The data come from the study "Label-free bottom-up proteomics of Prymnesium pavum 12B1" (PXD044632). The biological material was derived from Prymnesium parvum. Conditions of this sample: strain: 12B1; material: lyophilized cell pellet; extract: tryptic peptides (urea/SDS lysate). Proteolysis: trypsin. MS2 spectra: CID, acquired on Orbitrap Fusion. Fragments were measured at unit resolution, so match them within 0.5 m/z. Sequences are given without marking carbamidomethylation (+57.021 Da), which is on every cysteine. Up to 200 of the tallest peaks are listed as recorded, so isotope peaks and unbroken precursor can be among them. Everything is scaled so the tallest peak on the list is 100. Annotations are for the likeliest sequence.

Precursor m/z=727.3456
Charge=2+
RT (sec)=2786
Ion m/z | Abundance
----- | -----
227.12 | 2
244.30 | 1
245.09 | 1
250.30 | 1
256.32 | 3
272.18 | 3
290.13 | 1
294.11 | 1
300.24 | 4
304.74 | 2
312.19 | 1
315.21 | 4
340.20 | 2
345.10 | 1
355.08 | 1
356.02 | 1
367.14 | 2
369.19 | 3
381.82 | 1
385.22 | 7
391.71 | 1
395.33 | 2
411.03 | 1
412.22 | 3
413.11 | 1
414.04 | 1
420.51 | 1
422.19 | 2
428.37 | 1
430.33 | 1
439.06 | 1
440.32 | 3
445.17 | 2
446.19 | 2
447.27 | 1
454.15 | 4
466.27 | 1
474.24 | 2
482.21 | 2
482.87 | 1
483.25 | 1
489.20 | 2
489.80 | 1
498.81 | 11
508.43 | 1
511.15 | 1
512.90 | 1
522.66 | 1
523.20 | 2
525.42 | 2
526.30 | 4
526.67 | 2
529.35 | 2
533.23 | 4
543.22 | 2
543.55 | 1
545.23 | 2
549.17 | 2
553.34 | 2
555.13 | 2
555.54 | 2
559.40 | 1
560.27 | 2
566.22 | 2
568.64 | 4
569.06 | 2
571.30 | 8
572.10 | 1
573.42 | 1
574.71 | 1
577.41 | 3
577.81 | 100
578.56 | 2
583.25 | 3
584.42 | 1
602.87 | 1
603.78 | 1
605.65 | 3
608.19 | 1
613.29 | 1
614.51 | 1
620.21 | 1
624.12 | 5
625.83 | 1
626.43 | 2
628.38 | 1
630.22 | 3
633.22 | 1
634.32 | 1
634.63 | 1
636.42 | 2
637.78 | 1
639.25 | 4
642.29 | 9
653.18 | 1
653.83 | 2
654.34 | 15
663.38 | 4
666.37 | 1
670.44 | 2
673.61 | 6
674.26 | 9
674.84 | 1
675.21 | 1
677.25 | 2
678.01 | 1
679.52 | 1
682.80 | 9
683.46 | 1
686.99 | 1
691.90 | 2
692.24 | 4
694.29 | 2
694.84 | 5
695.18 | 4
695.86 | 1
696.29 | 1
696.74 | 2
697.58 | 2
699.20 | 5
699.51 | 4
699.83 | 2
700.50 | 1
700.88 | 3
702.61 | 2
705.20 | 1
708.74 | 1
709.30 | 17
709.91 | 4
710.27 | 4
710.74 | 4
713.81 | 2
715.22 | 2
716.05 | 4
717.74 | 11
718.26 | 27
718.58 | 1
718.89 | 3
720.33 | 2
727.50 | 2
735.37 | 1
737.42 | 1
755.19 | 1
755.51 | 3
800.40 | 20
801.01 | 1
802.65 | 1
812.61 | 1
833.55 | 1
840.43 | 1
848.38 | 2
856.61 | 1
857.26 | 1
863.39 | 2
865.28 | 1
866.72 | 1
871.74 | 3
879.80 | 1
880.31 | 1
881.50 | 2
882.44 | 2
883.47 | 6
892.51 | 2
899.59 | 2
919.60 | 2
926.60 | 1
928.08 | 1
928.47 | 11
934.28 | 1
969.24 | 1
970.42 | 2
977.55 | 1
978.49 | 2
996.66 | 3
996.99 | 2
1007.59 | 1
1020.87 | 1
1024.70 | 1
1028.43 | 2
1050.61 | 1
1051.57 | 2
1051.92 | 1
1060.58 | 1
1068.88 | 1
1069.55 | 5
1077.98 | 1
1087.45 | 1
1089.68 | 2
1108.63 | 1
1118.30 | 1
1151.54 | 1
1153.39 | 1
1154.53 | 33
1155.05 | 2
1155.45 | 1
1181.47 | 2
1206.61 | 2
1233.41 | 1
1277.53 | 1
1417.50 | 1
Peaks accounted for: 272.18 a3 | 300.24 b3 | 369.19 a4 | 385.22 y4 | 526.30 b5 | 553.34 y6-H2O | 571.30 y6 | 577.81 y12^2 | 583.25 b6 | 584.42 b6 M+1 | 636.42 b7-H2O | 642.29 y13^2 | 654.34 b7 | 682.80 b14^2 | 718.26 precursor-H2O^2 | 755.51 b8 | 800.40 y8 | 883.47 b9 | 928.47 y10 | 970.42 b10 | 1051.57 b11-H2O | 1069.55 b11 | 1154.53 y12
Plausible peptides:
1. GLEPEGATQSVHASA	99%
PTMs: none
Elemental formula: C60H96N18O24
Calculated monoisotopic mass: 1452.6845 Da
Precursor error: -5.4 ppm
Explained intensity: 44%
Bonds covered: 10 of 14
Organism: Prymnesium parvum
Observed mass: 1452.677 Da
Stretches of unproven order: G1-L2, P4-E5, H12-S14